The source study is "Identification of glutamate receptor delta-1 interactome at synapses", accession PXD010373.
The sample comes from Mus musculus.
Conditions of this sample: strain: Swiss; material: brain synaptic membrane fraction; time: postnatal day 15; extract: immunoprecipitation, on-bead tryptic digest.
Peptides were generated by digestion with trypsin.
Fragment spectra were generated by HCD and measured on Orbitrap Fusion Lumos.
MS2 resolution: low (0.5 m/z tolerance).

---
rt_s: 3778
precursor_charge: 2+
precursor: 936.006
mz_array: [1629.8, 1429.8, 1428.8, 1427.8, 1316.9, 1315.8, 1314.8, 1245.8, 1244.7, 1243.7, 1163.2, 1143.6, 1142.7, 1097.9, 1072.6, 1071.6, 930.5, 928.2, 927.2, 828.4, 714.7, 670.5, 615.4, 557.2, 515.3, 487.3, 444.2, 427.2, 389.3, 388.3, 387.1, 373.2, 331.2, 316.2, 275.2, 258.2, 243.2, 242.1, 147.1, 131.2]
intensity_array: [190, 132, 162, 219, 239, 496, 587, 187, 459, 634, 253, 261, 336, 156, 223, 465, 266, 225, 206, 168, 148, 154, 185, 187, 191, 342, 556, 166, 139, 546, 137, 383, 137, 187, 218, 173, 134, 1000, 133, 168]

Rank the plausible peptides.
LQMALATAENNVQVLQK [99%]

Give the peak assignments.
147.1 = y1; 275.2 = y2; 388.3 = y3; 487.3 = y4; 615.4 = y5; 828.4 = y7; 1071.6 = y9; 1142.7 = y10; 1243.7 = y11; 1314.8 = y12; 1427.8 = y13; 1629.8 = y15; 242.1 = b2; 373.2 = b3; 444.2 = b4; 557.2 = b5; 258.2 = y2-NH3; 427.2 = b4-NH3; 714.7 = y13++ or y6; 927.2 = p-H2O++; 389.3 = y3 M+1; 1072.6 = y9 M+1; 1143.6 = y10 M+1; 1244.7 = y11 M+1; 1315.8 = y12 M+1; 1428.8 = y13 M+1

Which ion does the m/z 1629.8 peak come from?
That's y15 at m/z 1629.8, in other words the last 15 residues (MALATAENNVQVLQK), charge 1+.